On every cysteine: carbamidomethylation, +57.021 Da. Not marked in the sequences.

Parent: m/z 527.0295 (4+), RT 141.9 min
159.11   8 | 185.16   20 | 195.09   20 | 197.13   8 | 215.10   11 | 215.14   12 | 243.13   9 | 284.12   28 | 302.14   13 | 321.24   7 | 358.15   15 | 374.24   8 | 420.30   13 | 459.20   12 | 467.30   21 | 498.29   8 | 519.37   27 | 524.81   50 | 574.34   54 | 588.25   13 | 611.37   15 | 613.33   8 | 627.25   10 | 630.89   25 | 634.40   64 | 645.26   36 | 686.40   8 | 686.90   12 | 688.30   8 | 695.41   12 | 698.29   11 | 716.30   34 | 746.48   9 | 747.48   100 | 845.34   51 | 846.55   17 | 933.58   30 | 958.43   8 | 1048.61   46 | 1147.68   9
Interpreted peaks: 321.24 y2, 420.30 y3, 519.37 y4, 634.40 y5, 747.48 y6, 374.24 y6(2+), 846.55 y7, 933.58 y8, 467.30 y8(2+), 1048.61 y9, 524.81 y9(2+), 1147.68 y10, 574.34 y10(2+), 630.89 y11(2+), 695.41 y12(2+), 195.09 b2, 358.15 b3, 459.20 b4, 588.25 b5, 645.26 b6, 716.30 b7, 845.34 b8, 958.43 b9, 686.40 y12-H2O(2+), 686.90 y12-NH3(2+), 627.25 b6-H2O, 698.29 b7-H2O, 688.30 a7, 215.10 internal-VD, 215.14 internal-EL-CO, 243.13 internal-EL, 284.12 internal-VDS-H2O, 302.14 internal-VDS
Proposed peptides:
1) GHYTEGAELVDSVLDVVR(+10)K(+8) [99%]
Modified residues: a heavy SILAC label on R18 and a heavy SILAC label on K19
Formula: C79[13C]12H147N19[15N]6O31
Calculated monoisotopic mass: 2104.0920 Da
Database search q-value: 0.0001

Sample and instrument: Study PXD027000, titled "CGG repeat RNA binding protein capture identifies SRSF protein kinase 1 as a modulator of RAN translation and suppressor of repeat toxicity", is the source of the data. Sample source (organism): Homo sapiens. Sample conditions: strain: HEK293T; material: cells; extract: FLAG pull-down of PP7-tagged RNA. Cleaved with trypsin. The measurements used Orbitrap Fusion as the mass spectrometer and HCD for fragmentation.